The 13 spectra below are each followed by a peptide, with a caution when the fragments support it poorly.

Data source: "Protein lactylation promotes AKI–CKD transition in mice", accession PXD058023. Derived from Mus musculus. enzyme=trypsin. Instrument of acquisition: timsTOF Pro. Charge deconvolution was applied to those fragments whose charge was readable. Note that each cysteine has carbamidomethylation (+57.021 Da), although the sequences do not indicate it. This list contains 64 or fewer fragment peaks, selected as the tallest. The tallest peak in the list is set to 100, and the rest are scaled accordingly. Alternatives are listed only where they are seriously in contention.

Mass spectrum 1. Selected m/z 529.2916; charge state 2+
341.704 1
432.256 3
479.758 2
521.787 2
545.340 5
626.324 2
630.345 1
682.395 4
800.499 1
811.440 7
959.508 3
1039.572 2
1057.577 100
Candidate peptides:
* VFEHIGK(lac)R, 0.70
Observed mass: 1056.569 Da
Annotation: 341.704 -> y5(2+), 432.256 -> y3, 479.758 -> y7(2+), 545.340 -> y4, 626.324 -> b5, 682.395 -> y5, 811.440 -> y6, 1057.577 -> p

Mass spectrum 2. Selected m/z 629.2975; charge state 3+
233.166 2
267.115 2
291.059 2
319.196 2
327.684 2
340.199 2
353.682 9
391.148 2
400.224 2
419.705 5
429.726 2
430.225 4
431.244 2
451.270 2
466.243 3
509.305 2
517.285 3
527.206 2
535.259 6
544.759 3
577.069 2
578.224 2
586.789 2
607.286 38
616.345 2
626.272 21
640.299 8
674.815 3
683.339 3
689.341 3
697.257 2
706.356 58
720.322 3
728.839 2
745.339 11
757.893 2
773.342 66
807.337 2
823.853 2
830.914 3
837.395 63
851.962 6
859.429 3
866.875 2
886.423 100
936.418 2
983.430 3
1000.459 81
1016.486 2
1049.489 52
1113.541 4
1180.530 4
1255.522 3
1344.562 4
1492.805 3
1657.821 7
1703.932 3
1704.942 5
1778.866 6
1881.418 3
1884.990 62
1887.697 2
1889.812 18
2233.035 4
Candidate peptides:
* HK(lac)QCFLYMVCQTAK, 0.90
Calculated monoisotopic mass: 1884.8685 Da | Error: +1.2 ppm | Protein: Glycine N-acyltransferase-like protein Keg1 (Keg1, Q9DCY0) | Location: 127-140 | Observed mass: 1884.871 Da | Residues whose order the peaks leave open: H1-Q3, T12-K14
Annotation: 319.196 -> y3, 353.682 -> y6(2+), 391.148 -> int. MVC, 430.225 -> y4-NH3, 466.243 -> b3, 607.286 -> y5, 626.272 -> b4, 640.299 -> b9(2+), 706.356 -> y6, 720.322 -> b10(2+), 773.342 -> b5, 837.395 -> y7, 886.423 -> b6, 983.430 -> y8-NH3, 1000.459 -> y8, 1049.489 -> b7, 1113.541 -> y9, 1180.530 -> b8

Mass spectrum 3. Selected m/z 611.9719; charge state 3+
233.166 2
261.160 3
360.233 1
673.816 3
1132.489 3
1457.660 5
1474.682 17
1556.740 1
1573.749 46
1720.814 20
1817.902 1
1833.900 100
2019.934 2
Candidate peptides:
* IFVQK(hib)CAQCHTVEK, 0.40
Observed mass: 1832.894 Da
Annotation: 233.166 -> a2, 261.160 -> b2, 360.233 -> b3, 673.816 -> y10(2+), 1132.489 -> y9, 1457.660 -> y11-NH3, 1474.682 -> y11, 1573.749 -> y12, 1720.814 -> y13, 1833.900 -> p

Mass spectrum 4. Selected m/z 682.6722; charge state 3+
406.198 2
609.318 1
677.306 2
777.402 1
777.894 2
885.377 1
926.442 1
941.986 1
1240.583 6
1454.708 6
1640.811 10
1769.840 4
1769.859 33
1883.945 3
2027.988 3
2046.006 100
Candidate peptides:
* YLESVK(hib)PFANEDEYKK, 0.35
Observed mass: 2044.995 Da
Annotation: 406.198 -> b3, 609.318 -> b10-H2O(2+), 777.402 -> y12(2+), 941.986 -> y15(2+), 1240.583 -> y10, 1454.708 -> y11, 1640.811 -> y13, 1769.859 -> y14, 2046.006 -> p

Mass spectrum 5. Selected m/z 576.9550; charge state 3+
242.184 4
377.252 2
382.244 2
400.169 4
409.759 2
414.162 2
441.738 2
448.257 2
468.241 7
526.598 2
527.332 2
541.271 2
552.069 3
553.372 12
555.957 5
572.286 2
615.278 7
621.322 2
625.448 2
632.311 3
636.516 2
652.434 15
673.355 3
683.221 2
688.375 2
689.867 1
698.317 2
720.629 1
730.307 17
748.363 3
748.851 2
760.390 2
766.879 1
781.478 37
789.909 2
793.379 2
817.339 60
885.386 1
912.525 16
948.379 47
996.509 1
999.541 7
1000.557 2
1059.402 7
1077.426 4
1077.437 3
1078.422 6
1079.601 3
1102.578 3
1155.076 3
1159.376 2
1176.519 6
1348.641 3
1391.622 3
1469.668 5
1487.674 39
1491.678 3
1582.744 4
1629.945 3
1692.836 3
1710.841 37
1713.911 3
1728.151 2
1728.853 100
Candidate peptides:
* KIPK(hib)VEMSDM(ox)SFSK, 0.85
Calculated monoisotopic mass: 1727.8474 Da | Error: -2.4 ppm | Protein: Beta-2-microglobulin (B2m, P01887) | Location: 65-78 | Observed mass: 1727.843 Da | Residues whose order the peaks leave open: K1-I2, P3-K4
Annotation: 242.184 -> b2, 382.244 -> b6-H2O(2+), 400.169 -> y7-H2O(2+), 448.257 -> b7-NH3(2+), 468.241 -> y4, 553.372 -> b4, 615.278 -> y5, 652.434 -> b5, 730.307 -> y6, 748.363 -> b12(2+), 781.478 -> b6, 817.339 -> y7, 912.525 -> b7, 948.379 -> y8, 999.541 -> b8, 1059.402 -> y9-H2O, 1077.426 -> y9, 1078.422 -> y9 iso1, 1348.641 -> b11, 1469.668 -> y12-H2O, 1487.674 -> y12, 1582.744 -> b13, 1728.853 -> p

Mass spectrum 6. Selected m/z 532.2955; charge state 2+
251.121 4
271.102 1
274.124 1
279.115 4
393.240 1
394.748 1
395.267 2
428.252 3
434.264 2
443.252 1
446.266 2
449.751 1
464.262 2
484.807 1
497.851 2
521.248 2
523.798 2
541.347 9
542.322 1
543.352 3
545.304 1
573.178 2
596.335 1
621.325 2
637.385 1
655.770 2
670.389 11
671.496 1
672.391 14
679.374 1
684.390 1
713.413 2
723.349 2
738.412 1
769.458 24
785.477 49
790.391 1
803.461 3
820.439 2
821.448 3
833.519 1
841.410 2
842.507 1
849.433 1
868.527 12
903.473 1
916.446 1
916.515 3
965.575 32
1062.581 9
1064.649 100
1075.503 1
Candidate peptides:
* FMLEK(lac)VPK, 0.60
* FMLEKVPK(lac), 0.30
Protein: Propionyl-CoA carboxylase alpha chain, mitochondrial (Pcca, Q91ZA3) | Location: 645-652 | Observed mass: 1062.576 Da
Annotation, assuming the first: 251.121 -> a2, 279.115 -> b2, 393.240 -> y6(2+), 443.252 -> int. LEK(lac), 449.751 -> y7-H2O(2+), 521.248 -> b4, 542.322 -> int. LEK(lac)V, 543.352 -> y4, 672.391 -> y5, 785.477 -> y6, 820.439 -> b6, 916.515 -> y7

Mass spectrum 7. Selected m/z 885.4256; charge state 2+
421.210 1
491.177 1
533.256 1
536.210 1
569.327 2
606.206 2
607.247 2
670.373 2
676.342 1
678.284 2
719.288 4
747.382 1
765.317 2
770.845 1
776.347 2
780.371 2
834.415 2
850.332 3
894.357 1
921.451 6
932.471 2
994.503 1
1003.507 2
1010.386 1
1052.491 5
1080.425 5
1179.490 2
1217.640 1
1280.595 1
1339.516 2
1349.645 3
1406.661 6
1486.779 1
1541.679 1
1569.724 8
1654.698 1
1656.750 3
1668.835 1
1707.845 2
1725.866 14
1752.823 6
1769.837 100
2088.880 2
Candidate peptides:
* LSYGPEEK(hib)DM(ox)IVMR, 0.25
* LSYGPEEK(hib)DMIVM(ox)R, 0.15
Observed mass: 1768.837 Da
Annotation, assuming the first: 421.210 -> b4, 776.347 -> b7, 780.371 -> y6, 994.503 -> y7, 1349.645 -> y10, 1406.661 -> y11, 1569.724 -> y12, 1656.750 -> y13, 1769.837 -> p

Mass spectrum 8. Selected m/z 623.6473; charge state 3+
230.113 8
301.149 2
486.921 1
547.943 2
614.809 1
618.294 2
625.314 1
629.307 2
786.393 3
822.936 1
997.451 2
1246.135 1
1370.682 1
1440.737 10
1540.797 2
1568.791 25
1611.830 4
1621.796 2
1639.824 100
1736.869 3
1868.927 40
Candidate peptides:
* KPVK(hib)DFASCHLAQAPN, 0.20
* K(hib)PVKDFASCHLAQAPN, 0.20
Observed mass: 1867.920 Da
Annotation, assuming the first: 230.113 -> y2, 301.149 -> y3, 997.451 -> y9, 1440.737 -> b12, 1540.797 -> a13, 1568.791 -> b13, 1611.830 -> a14, 1621.796 -> b14-H2O, 1639.824 -> b14, 1736.869 -> b15, 1868.927 -> p

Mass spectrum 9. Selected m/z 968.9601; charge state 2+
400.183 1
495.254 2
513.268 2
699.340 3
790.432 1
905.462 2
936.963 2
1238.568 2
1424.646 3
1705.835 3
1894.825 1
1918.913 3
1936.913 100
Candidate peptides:
* SSGPALWWM(ox)N(deam)GSGK(lac)EIK, 0.40
Observed mass: 1935.906 Da
Annotation: 400.183 -> b5, 495.254 -> b6-H2O, 513.268 -> b6, 699.340 -> b7, 790.432 -> y7, 905.462 -> y8, 936.963 -> p-CH4SO(2+), 1238.568 -> y10, 1424.646 -> y11, 1705.835 -> y14, 1936.913 -> p

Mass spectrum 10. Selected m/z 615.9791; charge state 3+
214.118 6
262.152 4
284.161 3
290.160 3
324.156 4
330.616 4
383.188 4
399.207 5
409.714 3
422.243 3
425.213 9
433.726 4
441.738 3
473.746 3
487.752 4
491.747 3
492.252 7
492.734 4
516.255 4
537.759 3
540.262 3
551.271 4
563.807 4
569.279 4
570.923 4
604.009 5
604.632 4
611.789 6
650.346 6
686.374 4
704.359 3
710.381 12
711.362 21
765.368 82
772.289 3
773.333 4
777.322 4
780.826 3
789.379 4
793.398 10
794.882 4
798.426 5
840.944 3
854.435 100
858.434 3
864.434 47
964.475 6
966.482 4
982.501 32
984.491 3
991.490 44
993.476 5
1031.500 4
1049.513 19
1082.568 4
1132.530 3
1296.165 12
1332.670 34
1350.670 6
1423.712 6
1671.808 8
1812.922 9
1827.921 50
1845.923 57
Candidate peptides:
* HLWNVDVQGSK(hib)AYSR, 0.90
Calculated monoisotopic mass: 1844.9169 Da | Error: -0.8 ppm | Protein: Argininosuccinate lyase (Asl, Q91YI0) | Location: 33-47 | Observed mass: 1844.915 Da | Residues whose order the peaks leave open: H1-N4
Annotation: 214.118 -> int. NV, 262.152 -> y2, 383.188 -> b6(2+), 399.207 -> y6(2+), 425.213 -> y3, 491.747 -> y8(2+), 516.255 -> b9-H2O(2+), 551.271 -> b4, 650.346 -> b5, 710.381 -> y5, 711.362 -> b12(2+), 765.368 -> b6, 789.379 -> y13-H2O(2+), 854.435 -> y7, 864.434 -> b7, 964.475 -> y8-H2O, 982.501 -> y8, 1031.500 -> b9-H2O, 1049.513 -> b9, 1332.670 -> b11-H2O, 1350.670 -> b11, 1671.808 -> b14, 1845.923 -> p

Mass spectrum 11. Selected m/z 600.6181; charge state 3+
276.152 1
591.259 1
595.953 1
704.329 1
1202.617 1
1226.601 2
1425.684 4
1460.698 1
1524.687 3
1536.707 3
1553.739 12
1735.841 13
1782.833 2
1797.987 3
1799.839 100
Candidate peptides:
* M(ox)VQEAEK(hib)YKAEDEK, 0.20
* M(ox)VQEAEKYK(hib)AEDEK, 0.20
Observed mass: 1798.832 Da
Annotation, assuming the first: 276.152 -> y2, 591.259 -> y5, 704.329 -> y11-H2O(2+), 1425.684 -> y11, 1460.698 -> b12-CH4SO, 1524.687 -> b12, 1536.707 -> y12-NH3, 1553.739 -> y12, 1799.839 -> p

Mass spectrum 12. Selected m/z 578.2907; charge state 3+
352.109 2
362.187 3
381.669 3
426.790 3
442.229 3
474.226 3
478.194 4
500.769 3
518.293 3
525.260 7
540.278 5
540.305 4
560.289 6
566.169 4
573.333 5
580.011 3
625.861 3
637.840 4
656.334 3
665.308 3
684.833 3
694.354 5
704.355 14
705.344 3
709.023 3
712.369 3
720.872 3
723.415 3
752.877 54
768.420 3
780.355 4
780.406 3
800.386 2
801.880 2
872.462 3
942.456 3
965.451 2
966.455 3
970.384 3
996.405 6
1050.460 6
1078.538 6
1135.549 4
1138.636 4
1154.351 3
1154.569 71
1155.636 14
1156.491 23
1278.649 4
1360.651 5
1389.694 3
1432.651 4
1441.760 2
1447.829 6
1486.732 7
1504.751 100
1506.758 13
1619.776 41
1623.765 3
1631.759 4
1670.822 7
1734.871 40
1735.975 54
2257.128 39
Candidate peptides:
* IDPEK(lac)LSVNSHFM(ox)K, 0.90
Calculated monoisotopic mass: 1731.8502 Da | Error: +0.1 ppm | Protein: Acyl carrier protein, mitochondrial (Ndufab1, Q9CR21) | Location: 93-106 | Observed mass: 1731.850 Da | Residues whose order the peaks leave open: S7-N9, S10-K14
Annotation: 381.669 -> y6-NH3(2+), 474.226 -> y8-H2O(2+), 540.305 -> int. PEK(lac)L, 665.308 -> y5, 704.355 -> y11(2+), 752.877 -> y12(2+), 768.420 -> b6, 801.880 -> y13-NH3(2+), 965.451 -> y8, 966.455 -> y8 iso1, 1078.538 -> y9, 1278.649 -> y10, 1389.694 -> y11-H2O, 1486.732 -> y12-H2O, 1504.751 -> y12, 1619.776 -> y13

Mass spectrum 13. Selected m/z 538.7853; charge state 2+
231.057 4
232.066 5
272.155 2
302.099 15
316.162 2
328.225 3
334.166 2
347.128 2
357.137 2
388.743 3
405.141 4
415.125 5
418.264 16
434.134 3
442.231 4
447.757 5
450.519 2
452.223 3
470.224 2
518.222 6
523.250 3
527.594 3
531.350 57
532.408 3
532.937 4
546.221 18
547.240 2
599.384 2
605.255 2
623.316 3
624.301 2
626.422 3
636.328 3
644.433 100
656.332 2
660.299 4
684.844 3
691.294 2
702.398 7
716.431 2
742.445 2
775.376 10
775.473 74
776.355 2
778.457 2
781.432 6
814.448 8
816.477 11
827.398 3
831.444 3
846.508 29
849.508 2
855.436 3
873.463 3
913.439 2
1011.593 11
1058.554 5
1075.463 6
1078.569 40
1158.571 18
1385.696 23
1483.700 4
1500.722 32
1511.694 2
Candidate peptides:
* DDAMLLK(hib)GK, 0.50
* DDAMLLKGK(hib), 0.40
Protein: 60 kDa heat shock protein, mitochondrial (Hspd1, P63038) | Location: 353-361 | Observed mass: 1075.556 Da
Annotation, assuming the first: 231.057 -> b2, 302.099 -> b3, 415.125 -> b4-H2O, 418.264 -> y3, 531.350 -> y4, 546.221 -> b5, 644.433 -> y5, 775.473 -> y6, 846.508 -> y7, 855.436 -> b7-H2O, 913.439 -> b8-NH3